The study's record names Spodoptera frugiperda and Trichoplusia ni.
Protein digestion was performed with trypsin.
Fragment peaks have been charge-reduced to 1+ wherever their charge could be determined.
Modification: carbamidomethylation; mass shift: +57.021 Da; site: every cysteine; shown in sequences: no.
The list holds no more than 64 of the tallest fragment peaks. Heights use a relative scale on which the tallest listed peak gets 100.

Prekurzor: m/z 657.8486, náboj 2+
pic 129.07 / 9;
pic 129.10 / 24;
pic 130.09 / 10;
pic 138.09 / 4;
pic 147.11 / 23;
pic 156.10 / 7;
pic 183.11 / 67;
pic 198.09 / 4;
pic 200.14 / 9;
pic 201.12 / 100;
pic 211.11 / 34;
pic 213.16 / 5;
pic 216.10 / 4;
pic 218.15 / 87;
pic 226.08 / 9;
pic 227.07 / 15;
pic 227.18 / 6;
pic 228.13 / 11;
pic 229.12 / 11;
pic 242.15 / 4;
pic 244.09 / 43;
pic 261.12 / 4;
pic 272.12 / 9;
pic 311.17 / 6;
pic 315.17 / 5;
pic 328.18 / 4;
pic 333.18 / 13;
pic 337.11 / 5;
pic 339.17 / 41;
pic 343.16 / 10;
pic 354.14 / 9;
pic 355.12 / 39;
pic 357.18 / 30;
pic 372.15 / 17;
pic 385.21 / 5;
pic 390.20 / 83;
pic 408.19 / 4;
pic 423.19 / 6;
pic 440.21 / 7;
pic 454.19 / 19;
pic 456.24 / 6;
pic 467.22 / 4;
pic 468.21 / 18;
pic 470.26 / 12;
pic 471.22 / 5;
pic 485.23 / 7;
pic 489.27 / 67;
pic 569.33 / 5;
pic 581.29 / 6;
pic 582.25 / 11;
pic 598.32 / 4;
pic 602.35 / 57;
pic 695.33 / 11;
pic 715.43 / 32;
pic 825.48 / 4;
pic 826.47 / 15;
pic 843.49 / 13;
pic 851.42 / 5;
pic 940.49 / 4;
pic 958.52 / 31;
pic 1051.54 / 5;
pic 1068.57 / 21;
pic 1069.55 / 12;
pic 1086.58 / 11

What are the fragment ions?
a2 201.12 | y2 218.15 | y4 390.20 | y5 489.27 | y6 602.35 | internal QD 244.09 | b3-H2O 339.17 | b2-H2O 211.11 | y7 715.43 | y9 958.52 | b3 357.18 | y1-H2O 129.10 | y1 147.11 | y10-H2O 1068.57 | b4-H2O 454.19 | internal QDQ 372.15 | y8-NH3 826.47 | y8 843.49 | y3 333.18 | internal DQLL 470.26 | y10-NH3 1069.55 | y10 1086.58 | b6-H2O 695.33 | b2 229.12 | internal VQ 228.13 | b5-H2O 582.25 | y1-NH3 130.09 | internal VQD 343.16 | y2-H2O 200.14 | internal VGD 272.12 | internal QDQL 485.23 | internal LL 227.18 | y3-H2O 315.17 | internal LVGD 385.21 | internal VQDQ 471.22 | internal LV 213.16 | y8-H2O 825.48 | internal QD-CO 216.10 | internal QL 242.15

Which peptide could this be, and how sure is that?
EVQDQLLVGDAK
Assignment confidence: confident

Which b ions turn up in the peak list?
b2 and b3.

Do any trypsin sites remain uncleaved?
Zero.

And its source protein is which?
Nucleolar protein 58 (SFRICE_027151, A0A2H1X0C1, Spodoptera frugiperda), residues 83 to 94 (not unique: other genes encoding it, 1).

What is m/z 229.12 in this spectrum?
The signal at m/z 229.12 is annotated b2: the first 2 residues (EV), charge 1+.